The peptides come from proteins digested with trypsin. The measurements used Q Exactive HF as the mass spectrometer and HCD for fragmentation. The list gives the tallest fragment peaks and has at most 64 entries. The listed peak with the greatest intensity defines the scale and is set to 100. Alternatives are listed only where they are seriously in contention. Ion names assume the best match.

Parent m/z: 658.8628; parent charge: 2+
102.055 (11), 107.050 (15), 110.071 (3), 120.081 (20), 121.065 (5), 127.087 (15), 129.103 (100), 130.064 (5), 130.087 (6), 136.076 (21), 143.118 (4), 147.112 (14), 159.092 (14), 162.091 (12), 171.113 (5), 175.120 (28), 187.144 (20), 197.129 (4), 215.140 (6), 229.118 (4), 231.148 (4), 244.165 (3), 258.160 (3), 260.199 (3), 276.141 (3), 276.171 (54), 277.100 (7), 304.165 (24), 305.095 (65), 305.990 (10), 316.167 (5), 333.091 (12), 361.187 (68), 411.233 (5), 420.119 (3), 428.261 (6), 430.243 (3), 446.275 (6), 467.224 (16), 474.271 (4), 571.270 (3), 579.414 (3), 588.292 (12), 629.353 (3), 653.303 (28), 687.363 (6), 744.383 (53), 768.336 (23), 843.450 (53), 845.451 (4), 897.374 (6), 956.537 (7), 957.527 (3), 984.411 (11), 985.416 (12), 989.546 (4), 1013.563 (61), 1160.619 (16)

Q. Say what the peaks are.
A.
- 175.120: y1 +R
- 428.261: y4 +PGV
- 588.292: y5 +C(cam)
- 687.363: y6 +V
- 744.383: y7 +G
- 843.450: y8 +V
- 956.537: y9 +I
- 1013.563: y10 +G
- 1160.619: y11 +F
- 304.165: b2 +(cam)-VF
- 361.187: b3 +G
- 474.271: b4 +I
- 411.233: y4-NH3
- 571.270: y5-NH3
- 129.103: a1
- 276.171: a2
- 446.275: a4
- 143.118: int. GI-CO
- 171.113: int. GI
- 120.081: imm. F

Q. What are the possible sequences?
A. (cam)-VFGIVGVC(cam)PGVR - 85%

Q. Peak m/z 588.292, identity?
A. The annotation at m/z 588.292 is y5, which stands for the last 5 residues (CPGVR), charge 1+.

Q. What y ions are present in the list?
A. y1, y4, y5, y6, y7, y8, y9, y10 and y11.

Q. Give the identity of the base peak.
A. Ion a1 is the peak at m/z 129.103: the first residue (V), charge 1+, minus CO.

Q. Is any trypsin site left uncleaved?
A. None present.